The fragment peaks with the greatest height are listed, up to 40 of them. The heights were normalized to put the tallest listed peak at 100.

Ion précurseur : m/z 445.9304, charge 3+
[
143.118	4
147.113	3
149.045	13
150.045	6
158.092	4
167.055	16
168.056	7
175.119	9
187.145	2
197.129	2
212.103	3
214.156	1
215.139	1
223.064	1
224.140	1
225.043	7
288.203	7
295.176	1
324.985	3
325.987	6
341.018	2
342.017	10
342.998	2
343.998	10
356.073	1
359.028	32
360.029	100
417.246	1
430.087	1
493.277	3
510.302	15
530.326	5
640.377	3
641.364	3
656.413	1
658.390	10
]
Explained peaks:
ion	m/z
b5	510.302
y5	658.390
y1	175.119
y2	288.203
y4	530.326
y1-17	158.092
a2	143.118
y5-18	640.377
y5-17	641.364
b5-17	493.277
b6-18^2	295.176
y3	417.246
Rank 1: GLKPNPAQLELR
P(correct): 0.99
PTMs: none | Elemental formula: C59H102N18O17 | Error: +1.7 ppm | Bonds covered: 6 of 11 | Protein match: Pyridoxal kinase (PDXK, A0A9L0T5A6) | Organism: Equus caballus | Precursor neutral mass: 1334.769 Da | Residues whose order the peaks leave open: G1-N5, P6-A7

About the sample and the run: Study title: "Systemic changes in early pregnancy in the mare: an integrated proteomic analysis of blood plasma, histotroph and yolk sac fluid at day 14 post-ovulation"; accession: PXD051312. Derived from Equus caballus. Digestion was done with trypsin. MS/MS fragmentation: HCD.